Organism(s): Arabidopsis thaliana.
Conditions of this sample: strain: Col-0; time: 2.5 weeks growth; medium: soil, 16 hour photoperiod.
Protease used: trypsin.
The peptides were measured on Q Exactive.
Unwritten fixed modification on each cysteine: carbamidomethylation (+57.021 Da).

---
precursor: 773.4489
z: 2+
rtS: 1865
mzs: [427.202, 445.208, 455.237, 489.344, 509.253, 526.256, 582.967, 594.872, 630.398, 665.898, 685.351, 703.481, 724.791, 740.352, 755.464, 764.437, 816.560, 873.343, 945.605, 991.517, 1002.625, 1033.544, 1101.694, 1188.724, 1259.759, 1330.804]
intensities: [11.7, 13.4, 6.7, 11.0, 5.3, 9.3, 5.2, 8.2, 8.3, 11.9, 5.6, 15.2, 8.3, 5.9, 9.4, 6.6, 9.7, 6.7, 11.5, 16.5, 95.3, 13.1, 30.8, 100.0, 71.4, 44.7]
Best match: NTAASVGEITLKITK (99%)
Chemical formula: C67H120N18O23
Monoisotopic mass: 1544.8774 Da
Error: +3.8 ppm
Share of listed intensity explained: 81%
Bonds covered: 9 of 14
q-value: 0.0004
Precursor neutral mass: 1544.883 Da
Residues whose order the peaks leave open: N1-T2, T10-L11, K12-K15
Peak labels:
  427.202 b5-H2O
  445.208 b5
  489.344 y4
  594.872 y11++
  665.898 y13++
  703.481 y6
  764.437 precursor-H2O++
  816.560 y7
  945.605 y8
  1002.625 y9
  1101.694 y10
  1188.724 y11
  1259.759 y12
  1330.804 y13